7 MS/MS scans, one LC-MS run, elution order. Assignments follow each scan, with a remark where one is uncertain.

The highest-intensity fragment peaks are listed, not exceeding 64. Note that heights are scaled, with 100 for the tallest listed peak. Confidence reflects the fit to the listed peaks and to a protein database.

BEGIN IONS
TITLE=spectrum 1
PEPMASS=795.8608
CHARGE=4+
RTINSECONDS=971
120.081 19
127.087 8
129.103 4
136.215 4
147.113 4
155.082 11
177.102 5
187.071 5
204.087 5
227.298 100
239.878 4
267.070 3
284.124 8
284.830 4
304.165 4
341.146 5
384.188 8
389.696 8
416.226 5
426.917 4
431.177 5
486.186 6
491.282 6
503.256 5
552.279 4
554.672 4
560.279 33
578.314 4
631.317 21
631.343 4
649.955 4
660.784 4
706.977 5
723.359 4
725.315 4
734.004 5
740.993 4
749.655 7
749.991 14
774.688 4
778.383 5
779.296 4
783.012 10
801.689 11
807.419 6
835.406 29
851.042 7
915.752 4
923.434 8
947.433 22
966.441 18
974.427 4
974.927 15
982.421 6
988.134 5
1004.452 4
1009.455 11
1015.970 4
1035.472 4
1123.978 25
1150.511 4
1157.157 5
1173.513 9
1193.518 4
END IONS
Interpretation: GPEGPP(ox)GKP(ox)GEDGEP(ox)GRNGNP(ox)GEVGFAGSP(ox)GAR [35%]
Explained peaks: 120.081 (immonium F) | 127.087 (a2) | 155.082 (b2) | 187.071 (internal EG) | 284.124 (b3) | 304.165 (internal VGF) | 341.146 (b4) | 389.696 (y8++) | 416.226 (y4) | 503.256 (y5) | 560.279 (y6) | 631.317 (y7) | 649.955 (b20+++) | 725.315 (b15++) | 749.655 (b23+++) | 749.991 (b23+++ M+1) | 778.383 (y8) | 801.689 (b25+++) | 835.406 (y9) | 947.433 (y29+++) | 966.441 (y30+++) | 974.427 (b20++) | 1009.455 (y31+++) | 1015.970 (y21++) | 1035.472 (b11) | 1123.978 (b23++) | 1150.511 (b12) | 1173.513 (b24++) | 1193.518 (b25-NH3++)

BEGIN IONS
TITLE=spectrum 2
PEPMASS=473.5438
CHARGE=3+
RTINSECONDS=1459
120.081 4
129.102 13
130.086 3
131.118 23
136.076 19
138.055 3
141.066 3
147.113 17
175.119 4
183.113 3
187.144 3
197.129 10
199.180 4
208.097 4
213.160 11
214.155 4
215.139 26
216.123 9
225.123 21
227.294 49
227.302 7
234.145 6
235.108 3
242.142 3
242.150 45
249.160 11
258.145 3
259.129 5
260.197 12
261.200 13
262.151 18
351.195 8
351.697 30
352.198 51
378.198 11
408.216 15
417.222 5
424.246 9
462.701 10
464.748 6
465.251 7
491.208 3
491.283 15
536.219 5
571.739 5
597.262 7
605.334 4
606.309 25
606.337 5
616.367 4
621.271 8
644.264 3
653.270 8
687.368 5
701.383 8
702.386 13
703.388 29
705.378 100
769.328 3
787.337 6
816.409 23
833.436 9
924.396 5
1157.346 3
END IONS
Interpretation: IYAM(ox)HW(kyn)GYDSR [40%]
Explained peaks: 136.076 (immonium Y) | 175.119 (y1) | 249.160 (a2) | 262.151 (y2) | 462.701 (y7++) | 536.219 (y8++) | 571.739 (y9++) | 597.262 (y5) | 621.271 (y10-CH4SO++) | 644.264 (y10-H2O++) | 653.270 (y10++) | 769.328 (y6-H2O) | 787.337 (y6) | 924.396 (y7)

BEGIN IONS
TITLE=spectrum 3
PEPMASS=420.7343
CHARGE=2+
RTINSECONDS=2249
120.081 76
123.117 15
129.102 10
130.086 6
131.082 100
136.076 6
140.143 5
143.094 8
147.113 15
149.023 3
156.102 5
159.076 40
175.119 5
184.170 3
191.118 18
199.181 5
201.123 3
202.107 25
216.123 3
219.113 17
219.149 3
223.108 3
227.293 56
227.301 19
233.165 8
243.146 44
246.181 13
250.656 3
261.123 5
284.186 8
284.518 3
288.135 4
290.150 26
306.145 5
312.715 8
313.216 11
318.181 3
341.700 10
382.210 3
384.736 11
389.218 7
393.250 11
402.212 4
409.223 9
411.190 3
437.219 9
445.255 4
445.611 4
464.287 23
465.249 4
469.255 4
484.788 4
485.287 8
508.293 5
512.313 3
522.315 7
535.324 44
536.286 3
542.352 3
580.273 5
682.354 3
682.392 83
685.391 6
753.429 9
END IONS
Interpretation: SAFAAFVK [99%]
Explained peaks: 120.081 (immonium F) | 129.102 (y1-H2O) | 130.086 (y1-NH3) | 131.082 (a2) | 147.113 (y1) | 159.076 (b2) | 191.118 (internal AF-CO) | 219.113 (internal AF) | 246.181 (y2) | 288.135 (b3-H2O) | 290.150 (internal AFA) | 306.145 (b3) | 318.181 (internal AFV) | 341.700 (y6++) | 389.218 (internal AAFV) | 393.250 (y3) | 437.219 (internal FAAF) | 464.287 (y4) | 535.324 (y5) | 682.392 (y6) | 753.429 (y7)

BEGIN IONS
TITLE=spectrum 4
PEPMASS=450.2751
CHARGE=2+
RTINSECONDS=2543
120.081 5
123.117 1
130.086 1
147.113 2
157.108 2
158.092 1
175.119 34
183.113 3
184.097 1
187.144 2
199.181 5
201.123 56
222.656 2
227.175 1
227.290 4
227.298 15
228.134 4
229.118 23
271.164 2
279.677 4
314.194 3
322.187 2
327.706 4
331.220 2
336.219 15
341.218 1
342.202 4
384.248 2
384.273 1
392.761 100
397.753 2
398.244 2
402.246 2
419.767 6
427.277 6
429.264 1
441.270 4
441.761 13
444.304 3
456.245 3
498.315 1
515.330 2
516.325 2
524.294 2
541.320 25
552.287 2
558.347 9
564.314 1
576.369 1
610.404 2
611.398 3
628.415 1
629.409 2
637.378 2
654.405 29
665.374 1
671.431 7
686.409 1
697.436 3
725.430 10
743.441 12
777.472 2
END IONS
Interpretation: DLLNIRR [99%]
Explained peaks: 157.108 (y1-H2O) | 158.092 (y1-NH3) | 175.119 (y1) | 199.181 (internal LL-CO) | 201.123 (a2) | 227.175 (internal LL) | 228.134 (internal LN) | 229.118 (b2) | 271.164 (y4-NH3++) | 279.677 (y4++) | 314.194 (y2-NH3) | 327.706 (y5-NH3++) | 331.220 (y2) | 336.219 (y5++) | 341.218 (internal LLN) | 342.202 (b3) | 384.248 (y6-NH3++) | 392.761 (y6++) | 427.277 (y3-NH3) | 441.270 (parent-H2O++) | 441.761 (parent-NH3++) | 444.304 (y3) | 456.245 (b4) | 541.320 (y4-NH3) | 558.347 (y4) | 654.405 (y5-NH3) | 671.431 (y5) | 697.436 (a6) | 725.430 (b6)

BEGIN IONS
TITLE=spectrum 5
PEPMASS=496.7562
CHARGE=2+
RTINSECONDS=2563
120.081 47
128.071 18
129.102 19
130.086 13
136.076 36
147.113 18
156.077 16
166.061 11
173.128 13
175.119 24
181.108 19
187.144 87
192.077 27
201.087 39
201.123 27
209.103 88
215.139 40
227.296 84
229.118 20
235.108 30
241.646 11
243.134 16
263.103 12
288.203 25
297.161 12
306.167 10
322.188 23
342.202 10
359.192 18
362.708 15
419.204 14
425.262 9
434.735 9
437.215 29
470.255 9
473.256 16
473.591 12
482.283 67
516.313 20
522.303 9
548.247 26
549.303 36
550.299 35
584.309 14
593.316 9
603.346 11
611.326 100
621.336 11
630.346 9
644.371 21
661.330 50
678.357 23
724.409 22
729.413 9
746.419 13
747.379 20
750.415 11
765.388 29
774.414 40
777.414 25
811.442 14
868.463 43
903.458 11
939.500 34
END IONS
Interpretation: RFDEILEA [70%]
Explained peaks: 120.081 (immonium F) | 201.087 (y2-H2O) | 419.204 (b3) | 548.247 (b4) | 661.330 (b5) | 746.419 (a6) | 774.414 (b6) | 903.458 (b7)

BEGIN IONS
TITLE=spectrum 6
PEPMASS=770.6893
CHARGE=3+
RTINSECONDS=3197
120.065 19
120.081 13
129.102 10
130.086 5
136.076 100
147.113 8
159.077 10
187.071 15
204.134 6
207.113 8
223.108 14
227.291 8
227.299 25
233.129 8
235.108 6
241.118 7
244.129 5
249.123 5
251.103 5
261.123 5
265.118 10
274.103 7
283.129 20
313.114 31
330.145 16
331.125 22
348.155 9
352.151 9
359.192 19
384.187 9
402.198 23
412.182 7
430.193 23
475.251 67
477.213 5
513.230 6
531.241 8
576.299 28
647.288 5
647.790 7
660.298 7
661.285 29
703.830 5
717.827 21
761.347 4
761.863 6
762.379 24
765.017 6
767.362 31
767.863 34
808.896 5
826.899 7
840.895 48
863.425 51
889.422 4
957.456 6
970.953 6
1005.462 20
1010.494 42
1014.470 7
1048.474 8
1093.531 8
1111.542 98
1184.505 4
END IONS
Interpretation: AYISM(ox)HSYSQHIVFPYSYT [95%]
Explained peaks: 120.065 (y1) | 120.081 (immonium F) | 136.076 (immonium Y) | 207.113 (a2) | 235.108 (b2) | 265.118 (y2-H2O) | 283.129 (y2) | 330.145 (internal PYS-H2O) | 348.155 (internal PYS) | 352.151 (y3-H2O) | 661.285 (b11++) | 717.827 (b12++) | 765.017 (parent-NH3+++) | 767.362 (b13++) | 767.863 (b13++ M+1) | 840.895 (b14++) | 889.422 (b15++) | 970.953 (b16++) | 1005.462 (b17-H2O++) | 1014.470 (b17++) | 1184.505 (b10)

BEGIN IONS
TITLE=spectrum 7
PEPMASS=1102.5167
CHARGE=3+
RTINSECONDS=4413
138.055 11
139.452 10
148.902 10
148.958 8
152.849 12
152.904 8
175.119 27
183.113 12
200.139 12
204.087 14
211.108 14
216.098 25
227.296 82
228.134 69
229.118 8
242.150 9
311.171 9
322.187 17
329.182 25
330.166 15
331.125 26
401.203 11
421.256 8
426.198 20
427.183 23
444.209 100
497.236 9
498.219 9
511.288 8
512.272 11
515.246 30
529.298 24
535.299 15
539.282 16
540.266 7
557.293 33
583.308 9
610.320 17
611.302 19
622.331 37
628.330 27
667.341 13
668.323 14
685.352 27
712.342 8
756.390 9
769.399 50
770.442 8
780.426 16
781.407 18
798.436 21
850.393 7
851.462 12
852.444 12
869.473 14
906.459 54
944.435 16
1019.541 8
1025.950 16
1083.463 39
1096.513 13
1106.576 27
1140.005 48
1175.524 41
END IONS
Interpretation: no peptide assigned

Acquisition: Sample from Homo sapiens. The protease here was trypsin. The mass spectrometer used was Orbitrap Exploris 480, with HCD as the fragmentation method.